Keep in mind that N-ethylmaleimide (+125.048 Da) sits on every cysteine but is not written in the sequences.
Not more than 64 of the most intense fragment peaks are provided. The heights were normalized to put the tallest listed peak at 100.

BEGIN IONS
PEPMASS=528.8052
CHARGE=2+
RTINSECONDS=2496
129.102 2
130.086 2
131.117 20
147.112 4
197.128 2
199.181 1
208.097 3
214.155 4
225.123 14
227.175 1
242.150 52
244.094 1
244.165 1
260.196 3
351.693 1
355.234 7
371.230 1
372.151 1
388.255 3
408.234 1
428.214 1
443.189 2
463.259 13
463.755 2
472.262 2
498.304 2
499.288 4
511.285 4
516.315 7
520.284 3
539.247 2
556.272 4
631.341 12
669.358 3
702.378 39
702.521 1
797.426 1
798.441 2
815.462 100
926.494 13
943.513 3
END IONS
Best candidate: LQLADQQLK, almost certain, 99%
Modifications: none
Elemental formula: C46H81N13O15
Calculated monoisotopic mass: 1055.5975 Da
Precursor error: -1.6 ppm
Bonds covered: 8 of 8
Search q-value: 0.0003
Precursor neutral mass: 1055.596 Da
What each peak is:
- y1-H2O, 129.10
- y1-NH3, 130.09
- y1, 147.11
- a2, 214.16
- b2-NH3, 225.12
- b2, 242.15
- int(DQ), 244.09
- y2, 260.20
- y6²⁺, 351.69
- b3, 355.23
- y3-NH3, 371.23
- int(DQQ), 372.15
- y3, 388.26
- y7²⁺, 408.23
- int(QLAD), 428.21
- int(ADQQ), 443.19
- y8-H2O²⁺, 463.26
- y8-NH3²⁺, 463.76
- y8²⁺, 472.26
- y4-H2O, 498.30
- y4-NH3, 499.29
- y4, 516.32
- y5, 631.34
- b6, 669.36
- y6, 702.38
- y7-NH3, 798.44
- y7, 815.46
- y8-NH3, 926.49
- y8, 943.51

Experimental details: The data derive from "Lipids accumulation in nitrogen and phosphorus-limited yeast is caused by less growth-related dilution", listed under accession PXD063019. Species listed for the study: Yarrowia lipolytica and Rhodotorula toruloides. The sample: strain: IFO0880; material: cells; method: label-free data-dependent acquisition, Orbitrap Fusion Lumos. The proteins were cleaved with trypsin. Dissociation method: HCD.